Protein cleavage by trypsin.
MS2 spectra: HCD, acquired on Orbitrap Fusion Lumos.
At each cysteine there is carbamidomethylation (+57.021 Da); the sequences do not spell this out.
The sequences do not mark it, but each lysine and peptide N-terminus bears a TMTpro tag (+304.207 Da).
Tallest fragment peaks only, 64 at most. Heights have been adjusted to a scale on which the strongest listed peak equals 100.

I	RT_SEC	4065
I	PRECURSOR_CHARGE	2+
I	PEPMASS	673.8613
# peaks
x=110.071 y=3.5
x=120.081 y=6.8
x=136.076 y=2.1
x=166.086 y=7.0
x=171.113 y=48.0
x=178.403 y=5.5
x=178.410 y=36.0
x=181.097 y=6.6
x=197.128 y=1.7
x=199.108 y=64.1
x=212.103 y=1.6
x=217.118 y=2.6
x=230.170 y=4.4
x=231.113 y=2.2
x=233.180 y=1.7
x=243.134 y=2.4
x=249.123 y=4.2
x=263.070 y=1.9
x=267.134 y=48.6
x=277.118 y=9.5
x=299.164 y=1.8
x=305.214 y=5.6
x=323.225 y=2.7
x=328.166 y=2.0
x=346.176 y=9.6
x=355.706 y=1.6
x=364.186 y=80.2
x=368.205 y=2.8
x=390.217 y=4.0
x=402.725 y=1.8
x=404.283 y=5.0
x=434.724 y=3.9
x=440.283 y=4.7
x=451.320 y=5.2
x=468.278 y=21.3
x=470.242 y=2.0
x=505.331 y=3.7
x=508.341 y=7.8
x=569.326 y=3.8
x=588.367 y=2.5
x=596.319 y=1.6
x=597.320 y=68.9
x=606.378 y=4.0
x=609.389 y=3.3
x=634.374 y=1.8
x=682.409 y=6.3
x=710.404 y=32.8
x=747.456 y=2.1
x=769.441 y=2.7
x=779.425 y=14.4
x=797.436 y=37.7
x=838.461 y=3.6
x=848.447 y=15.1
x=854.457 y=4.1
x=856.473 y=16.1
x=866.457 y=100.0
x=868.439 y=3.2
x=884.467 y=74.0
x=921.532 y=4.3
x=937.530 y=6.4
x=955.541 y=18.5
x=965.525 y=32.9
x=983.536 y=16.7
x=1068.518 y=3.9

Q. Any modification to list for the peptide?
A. The answer is no.

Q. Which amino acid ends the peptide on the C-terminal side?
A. Phenylalanine [F].

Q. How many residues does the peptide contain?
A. The peptide is 9 residues long.

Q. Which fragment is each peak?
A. y1+ at 166.086 | y2+ at 267.134 | y3+ at 364.186 | b1+ at 468.278 | b2+ at 597.320 | b3+ at 710.404 | b4+ at 797.436 | b5+ at 884.467 | b6+ at 983.536 | y2-H2O+ at 249.123 | y3-H2O+ at 346.176 | b4-H2O+ at 779.425 | b5-H2O+ at 866.457 | b6-H2O+ at 965.525 | a1+ at 440.283 | a2+ at 569.326 | a3+ at 682.409 | a4+ at 769.441 | a5+ at 856.473 | a6+ at 955.541 | int(PT-CO) at 171.113 | int(PT-H2O) at 181.097 | int(VP) at 197.128 | int(PT) at 199.108 | int(EI) at 243.134 | imm. F at 120.081 | imm. Y at 136.076 | intact tag at 305.214

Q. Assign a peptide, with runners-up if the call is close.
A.
* YEISSVPTF (0.99)

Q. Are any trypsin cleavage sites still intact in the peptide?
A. Zero missed sites.

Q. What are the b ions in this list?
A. b1, b2, b3, b4, b5 and b6.

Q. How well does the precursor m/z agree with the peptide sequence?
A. Using the theoretical m/z of 673.8618, one obtains an error of -0.7 ppm.